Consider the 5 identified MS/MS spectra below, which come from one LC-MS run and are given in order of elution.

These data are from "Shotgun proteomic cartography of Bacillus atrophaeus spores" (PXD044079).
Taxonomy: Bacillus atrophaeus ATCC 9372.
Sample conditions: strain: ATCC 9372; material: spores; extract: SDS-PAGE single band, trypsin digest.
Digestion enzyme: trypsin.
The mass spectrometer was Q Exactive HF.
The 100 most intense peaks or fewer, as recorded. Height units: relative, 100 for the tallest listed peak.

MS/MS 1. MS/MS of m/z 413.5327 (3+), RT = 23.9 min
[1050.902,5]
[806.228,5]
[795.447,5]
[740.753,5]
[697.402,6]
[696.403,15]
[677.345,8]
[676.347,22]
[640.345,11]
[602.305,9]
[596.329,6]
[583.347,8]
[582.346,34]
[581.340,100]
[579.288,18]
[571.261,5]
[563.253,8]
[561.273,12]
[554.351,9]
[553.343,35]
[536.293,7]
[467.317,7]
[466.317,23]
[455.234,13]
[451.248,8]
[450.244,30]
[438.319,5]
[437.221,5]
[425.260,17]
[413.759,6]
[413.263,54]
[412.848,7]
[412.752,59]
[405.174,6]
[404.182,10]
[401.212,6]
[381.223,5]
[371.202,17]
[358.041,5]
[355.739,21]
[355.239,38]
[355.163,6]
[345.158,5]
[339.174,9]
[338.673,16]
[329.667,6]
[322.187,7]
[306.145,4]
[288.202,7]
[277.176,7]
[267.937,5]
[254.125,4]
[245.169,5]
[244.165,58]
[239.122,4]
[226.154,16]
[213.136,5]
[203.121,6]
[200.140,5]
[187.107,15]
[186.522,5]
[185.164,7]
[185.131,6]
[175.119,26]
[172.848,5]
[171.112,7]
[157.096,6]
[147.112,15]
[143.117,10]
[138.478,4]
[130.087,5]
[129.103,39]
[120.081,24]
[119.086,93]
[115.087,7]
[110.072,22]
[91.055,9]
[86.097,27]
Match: M[Oxidation]KEASPEQFR
Chance of being right: 99%
Identified fragments: y1 = 175.119, y2 = 322.187, y3 = 450.244, y4 = 579.288, y5 = 676.347, y5^2+ = 338.673, b3 = 405.174, b5 = 563.253, y4-H2O = 561.273, y5-H2O^2+ = 329.667, imm. F = 120.081, y5^2+ 13C = 339.174, y3 13C = 451.248, y5 13C = 677.345

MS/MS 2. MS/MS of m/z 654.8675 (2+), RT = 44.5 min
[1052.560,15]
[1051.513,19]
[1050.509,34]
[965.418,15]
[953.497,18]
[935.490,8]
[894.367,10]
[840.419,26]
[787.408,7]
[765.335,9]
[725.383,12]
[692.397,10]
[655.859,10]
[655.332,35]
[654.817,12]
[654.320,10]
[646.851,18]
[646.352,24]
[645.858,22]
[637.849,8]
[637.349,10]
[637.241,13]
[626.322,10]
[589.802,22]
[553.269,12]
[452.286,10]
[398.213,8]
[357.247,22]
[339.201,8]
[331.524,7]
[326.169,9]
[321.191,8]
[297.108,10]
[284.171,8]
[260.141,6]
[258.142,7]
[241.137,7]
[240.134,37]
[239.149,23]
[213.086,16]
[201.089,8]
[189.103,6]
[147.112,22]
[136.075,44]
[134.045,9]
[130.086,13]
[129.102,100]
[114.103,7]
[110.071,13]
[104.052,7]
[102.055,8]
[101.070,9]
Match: QKVLDVLDNHK
Chance of being right: 99%
Identified fragments: y1 = 147.112, y2 = 284.171, y3 = 398.213, y5 = 626.322, y6 = 725.383, y7 = 840.419, y8 = 953.497, y9 = 1052.560, y1-H2O = 129.102, y1-NH3 = 130.086, y8-H2O = 935.490, b2-H2O = 239.149, b2-NH3 = 240.134, b3-NH3 = 339.201, b4-NH3 = 452.286, a1 = 101.070, prec-H2O^2+ = 645.858, prec-NH3^2+ = 646.352, imm. H = 110.071, b2-NH3 13C = 241.137, prec-NH3^2+ 13C = 646.851

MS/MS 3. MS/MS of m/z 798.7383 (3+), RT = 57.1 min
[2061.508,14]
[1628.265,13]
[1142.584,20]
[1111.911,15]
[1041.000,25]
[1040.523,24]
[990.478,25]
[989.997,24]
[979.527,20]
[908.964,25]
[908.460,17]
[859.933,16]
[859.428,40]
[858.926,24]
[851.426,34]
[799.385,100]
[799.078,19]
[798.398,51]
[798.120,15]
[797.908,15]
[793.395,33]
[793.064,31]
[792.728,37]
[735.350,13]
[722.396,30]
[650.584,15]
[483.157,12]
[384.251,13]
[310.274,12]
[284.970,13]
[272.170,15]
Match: EGKTYVGTTDTVYKEALEHPR
Chance of being right: 90%
Identified fragments: y2 = 272.170, y6 = 722.396, y7 = 851.426, y8 = 979.527, y9 = 1142.584, y15^2+ = 858.926, y16^2+ = 908.460, y17^2+ = 989.997, y18^2+ = 1040.523, b7 = 735.350, prec-H2O^3+ = 792.728, prec-H2O^3+ 13C = 793.064, prec-H2O^3+ 13C2 = 793.395, y15^2+ 13C = 859.428, y15^2+ 13C2 = 859.933, y16^2+ 13C = 908.964

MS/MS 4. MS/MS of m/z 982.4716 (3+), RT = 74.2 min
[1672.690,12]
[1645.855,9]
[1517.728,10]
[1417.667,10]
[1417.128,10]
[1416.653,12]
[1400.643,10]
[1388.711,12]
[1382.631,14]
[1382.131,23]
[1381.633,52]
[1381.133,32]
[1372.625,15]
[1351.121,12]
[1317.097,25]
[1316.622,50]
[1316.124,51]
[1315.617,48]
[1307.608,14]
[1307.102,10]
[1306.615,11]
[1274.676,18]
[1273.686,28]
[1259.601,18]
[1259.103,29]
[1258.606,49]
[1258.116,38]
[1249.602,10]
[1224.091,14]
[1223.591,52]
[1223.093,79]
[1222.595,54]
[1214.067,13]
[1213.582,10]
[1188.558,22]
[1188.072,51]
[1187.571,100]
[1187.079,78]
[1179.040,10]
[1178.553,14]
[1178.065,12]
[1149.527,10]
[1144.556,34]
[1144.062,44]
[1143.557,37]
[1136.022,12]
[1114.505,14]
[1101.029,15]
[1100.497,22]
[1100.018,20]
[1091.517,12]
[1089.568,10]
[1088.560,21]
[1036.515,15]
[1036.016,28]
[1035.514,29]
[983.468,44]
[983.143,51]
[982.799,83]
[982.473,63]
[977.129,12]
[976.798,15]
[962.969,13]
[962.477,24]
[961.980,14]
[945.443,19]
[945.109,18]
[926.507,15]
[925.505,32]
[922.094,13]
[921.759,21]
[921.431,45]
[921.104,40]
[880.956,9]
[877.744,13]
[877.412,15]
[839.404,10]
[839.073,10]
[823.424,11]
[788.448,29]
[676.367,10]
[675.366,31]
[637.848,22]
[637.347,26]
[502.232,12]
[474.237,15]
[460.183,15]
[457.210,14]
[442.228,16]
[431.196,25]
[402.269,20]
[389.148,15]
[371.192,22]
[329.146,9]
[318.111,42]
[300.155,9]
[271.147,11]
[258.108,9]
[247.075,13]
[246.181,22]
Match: LAMDAASSEFYNKEDGKYHLSGEGVVK
Chance of being right: 99%
Identified fragments: y2 = 246.181, y4 = 402.269, y7 = 675.366, y8 = 788.448, y9 = 925.505, y10 = 1088.560, y12 = 1273.686, y12^2+ = 637.347, y13 = 1388.711, y15 = 1645.855, y15^2+ = 823.424, y17^2+ = 961.980, y18^2+ = 1035.514, y20^2+ = 1143.557, y21^2+ = 1187.079, y22^2+ = 1222.595, y23^2+ = 1258.116, y24^2+ = 1315.617, y24^3+ = 877.412, y25^2+ = 1381.133, y26^2+ = 1416.653, b4 = 431.196, b5 = 502.232, b15 = 1672.690, y19-NH3^2+ = 1091.517, y21-H2O^2+ = 1178.065, y22-H2O^2+ = 1213.582, y22-NH3^2+ = 1214.067, y23-NH3^2+ = 1249.602, y24-H2O^2+ = 1306.615, y25-NH3^2+ = 1372.625, a5 = 474.237, prec-NH3^3+ = 976.798, prec^3+ = 982.473, internal MD = 247.075, internal DAA = 258.108, internal AMD = 318.111, internal AMDA = 389.148, y12^2+ 13C = 637.848, y7 13C = 676.367, y24^3+ 13C = 877.744, y9 13C = 926.507, y17^2+ 13C = 962.477, prec-NH3^3+ 13C = 977.129, prec^3+ 13C = 982.799, y18^2+ 13C = 1036.016, y18^2+ 13C2 = 1036.515, y10 13C = 1089.568, y20^2+ 13C = 1144.062, y20^2+ 13C2 = 1144.556, y21^2+ 13C = 1187.571, y21^2+ 13C2 = 1188.072, y22^2+ 13C = 1223.093, y22^2+ 13C2 = 1223.591, y22^2+ 13C3 = 1224.091, y24^2+ 13C = 1316.124, y24^2+ 13C2 = 1316.622, y25^2+ 13C = 1381.633, y25^2+ 13C2 = 1382.131, y25^2+ 13C3 = 1382.631

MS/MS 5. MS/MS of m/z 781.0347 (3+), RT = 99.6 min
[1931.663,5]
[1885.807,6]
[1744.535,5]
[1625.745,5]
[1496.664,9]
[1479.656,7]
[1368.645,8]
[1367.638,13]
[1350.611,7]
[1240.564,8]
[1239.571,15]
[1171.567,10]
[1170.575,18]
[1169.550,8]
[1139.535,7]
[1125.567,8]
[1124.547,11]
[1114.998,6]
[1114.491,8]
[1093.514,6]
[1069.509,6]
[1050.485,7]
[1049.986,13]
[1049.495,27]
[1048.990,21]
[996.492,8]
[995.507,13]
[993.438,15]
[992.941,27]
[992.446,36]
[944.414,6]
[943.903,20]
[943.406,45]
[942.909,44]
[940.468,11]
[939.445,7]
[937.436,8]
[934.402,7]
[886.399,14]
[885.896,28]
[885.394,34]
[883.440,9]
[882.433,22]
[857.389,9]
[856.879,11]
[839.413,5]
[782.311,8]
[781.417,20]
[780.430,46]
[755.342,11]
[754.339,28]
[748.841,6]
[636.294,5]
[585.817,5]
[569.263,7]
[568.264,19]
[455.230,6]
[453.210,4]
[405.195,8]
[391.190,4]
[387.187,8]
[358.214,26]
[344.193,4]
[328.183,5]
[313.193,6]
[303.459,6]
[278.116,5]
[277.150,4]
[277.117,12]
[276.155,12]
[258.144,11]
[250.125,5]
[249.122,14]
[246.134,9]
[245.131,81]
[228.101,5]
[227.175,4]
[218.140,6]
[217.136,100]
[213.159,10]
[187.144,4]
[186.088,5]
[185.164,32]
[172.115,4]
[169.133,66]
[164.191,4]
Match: IMLVDGSEEQDEIKWYEEK
Chance of being right: 99%
Identified fragments: y2 = 276.155, y3 = 405.195, y4 = 568.264, y5 = 754.339, y6 = 882.433, y7 = 995.507, y8 = 1124.547, y9 = 1239.571, y10 = 1367.638, y11 = 1496.664, y11^2+ = 748.841, y12 = 1625.745, y13^2+ = 856.879, y14^2+ = 885.394, y15^2+ = 942.909, y16^2+ = 992.446, y17^2+ = 1048.990, y18^2+ = 1114.491, b2 = 245.131, b3 = 358.214, y2-H2O = 258.144, y3-H2O = 387.187, y10-NH3 = 1350.611, y11-NH3 = 1479.656, y15-NH3^2+ = 934.402, a2 = 217.136, internal LV-CO = 185.164, internal LV = 213.159, internal LVD = 328.183, a2 13C = 218.140, b2 13C = 246.134, y4 13C = 569.263, y5 13C = 755.342, y6 13C = 883.440, y14^2+ 13C = 885.896, y14^2+ 13C2 = 886.399, y15^2+ 13C = 943.406, y15^2+ 13C2 = 943.903, y16^2+ 13C = 992.941, y16^2+ 13C2 = 993.438, y17^2+ 13C = 1049.495, y18^2+ 13C = 1114.998, y9 13C = 1240.564, y10 13C = 1368.645